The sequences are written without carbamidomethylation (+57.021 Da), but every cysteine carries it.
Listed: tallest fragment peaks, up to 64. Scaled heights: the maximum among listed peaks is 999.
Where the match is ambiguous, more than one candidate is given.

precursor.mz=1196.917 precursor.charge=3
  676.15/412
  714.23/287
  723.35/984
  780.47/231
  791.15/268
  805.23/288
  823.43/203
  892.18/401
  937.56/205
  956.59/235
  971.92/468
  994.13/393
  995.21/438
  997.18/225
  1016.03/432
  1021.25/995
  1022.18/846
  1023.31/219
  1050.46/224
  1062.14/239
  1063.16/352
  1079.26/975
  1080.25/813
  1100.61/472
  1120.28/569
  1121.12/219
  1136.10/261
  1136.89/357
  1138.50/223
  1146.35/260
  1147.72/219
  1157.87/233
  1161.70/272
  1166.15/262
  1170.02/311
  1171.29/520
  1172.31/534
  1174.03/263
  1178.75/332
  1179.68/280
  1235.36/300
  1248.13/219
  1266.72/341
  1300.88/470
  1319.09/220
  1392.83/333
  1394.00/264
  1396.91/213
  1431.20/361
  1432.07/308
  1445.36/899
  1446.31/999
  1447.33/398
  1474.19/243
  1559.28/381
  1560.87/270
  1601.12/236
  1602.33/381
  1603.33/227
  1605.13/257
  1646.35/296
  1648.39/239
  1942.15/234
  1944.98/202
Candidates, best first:
#1 SYNYNYGQAGEALGLDLLSNPDLVETDPVVSFK, probable
PTMs: none
Chemical formula: C161H242N38O55
Calculated mass: 3587.7308 Da
Bonds covered: 16 of 32
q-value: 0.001
Neutral mass: 3587.729 Da
Ion assignments: [(676.15, "y6"), (791.15, "y7"), (892.18, "y8"), (1021.25, "y9"), (1120.28, "y10"), (1445.36, "y13"), (723.35, "y13^2"), (994.13, "y18^2"), (1079.26, "y20^2"), (1136.10, "y21^2"), (1171.29, "y22^2"), (1392.83, "y27^2"), (1474.19, "y28^2"), (971.92, "b18^2"), (1178.75, "b22^2"), (1235.36, "b23^2"), (1605.13, "b30^2"), (1648.39, "b31^2"), (1121.12, "y10 M+1"), (1446.31, "y13 M+1")]

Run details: Digestion protease: trypsin. The peptide ions were fragmented by CID. Low-resolution MS/MS; allow 0.5 m/z on fragment masses.